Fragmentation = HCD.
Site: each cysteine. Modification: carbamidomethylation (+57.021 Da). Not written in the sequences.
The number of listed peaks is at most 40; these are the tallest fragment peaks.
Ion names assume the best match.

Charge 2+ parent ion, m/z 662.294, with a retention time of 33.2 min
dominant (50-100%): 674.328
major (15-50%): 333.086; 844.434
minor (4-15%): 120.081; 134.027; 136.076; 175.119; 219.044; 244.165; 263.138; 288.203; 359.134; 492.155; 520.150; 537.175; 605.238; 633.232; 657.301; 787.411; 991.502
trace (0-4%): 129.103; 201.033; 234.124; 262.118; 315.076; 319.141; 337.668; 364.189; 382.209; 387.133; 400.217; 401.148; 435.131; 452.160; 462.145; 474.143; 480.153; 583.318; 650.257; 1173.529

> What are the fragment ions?
mz,ion
175.119,y1 +R
288.203,y2 +L
674.328,y5 +PCE
337.668,y5 2+
787.411,y6 +I
844.434,y7 +G
991.502,y8 +F
333.086,b3 +CGN(+0.98)
480.153,b4 +F
537.175,b5 +G
650.257,b6 +I
400.217,y3-NH3
657.301,y5-NH3
315.076,b3-H2O
462.145,b4-H2O
520.150,b5-NH3
633.232,b6-NH3
452.160,a4
387.133,int. PCE
120.081,imm F

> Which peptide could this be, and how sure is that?
CGN(+0.98)FGIPCELR
How sure: very high
Runners-up: none close

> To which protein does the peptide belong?
Bifunctional phosphoribosylaminoimidazole carboxylase/phosphoribosylaminoimidazole succinocarboxamide synthetase (PAICS, P22234), residues 288 to 298.

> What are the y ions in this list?
y1, y2, y5, y6, y7 and y8.